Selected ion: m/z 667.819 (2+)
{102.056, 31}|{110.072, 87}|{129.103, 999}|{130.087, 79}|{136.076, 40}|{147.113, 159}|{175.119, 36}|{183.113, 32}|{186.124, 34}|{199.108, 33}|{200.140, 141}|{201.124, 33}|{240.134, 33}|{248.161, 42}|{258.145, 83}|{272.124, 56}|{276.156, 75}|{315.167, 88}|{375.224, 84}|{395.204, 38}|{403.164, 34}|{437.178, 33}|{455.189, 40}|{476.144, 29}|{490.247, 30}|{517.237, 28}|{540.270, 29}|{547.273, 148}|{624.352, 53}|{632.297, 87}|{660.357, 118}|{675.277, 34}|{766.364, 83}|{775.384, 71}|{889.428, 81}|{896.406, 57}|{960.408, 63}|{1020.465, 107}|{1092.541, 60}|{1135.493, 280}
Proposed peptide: AKDMNDIGDVEK
Certainty: firm, 99%
Other candidates: none in contention
PTMs: none
Formula: C54H91N15O22S
Monoisotopic mass: 1333.6184 Da
Intensity explained: 78%
Bonds covered: 11 of 11
Protein match: Inorganic pyrophosphatase (LOC116288228, A0A6P8HE66)
Location: 204-215
Observed mass: 1333.623 Da
Ions assigned: 102.056: imm(E), 129.103: y1-H2O+, 130.087: y1-NH3+, 147.113: y1+, 183.113: b2-NH3+, 200.140: b2+, 258.145: y2-H2O+, 272.124: int GDV, 276.156: y2+, 315.167: b3+, 375.224: y3+, 476.144: int DMND, 490.247: y4+, 547.273: y5+, 632.297: y11++, 660.357: y6+, 675.277: b6+, 775.384: y7+, 889.428: y8+, 960.408: b9+, 1020.465: y9+, 1135.493: y10+

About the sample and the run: The specimen is from Actinia fragacea. Recorded for this sample: extract: SDT buffer protein extract, trypsin digest. Proteins were proteolysed with trypsin. Instrument used: Q Exactive HF. Fragmentation used: HCD.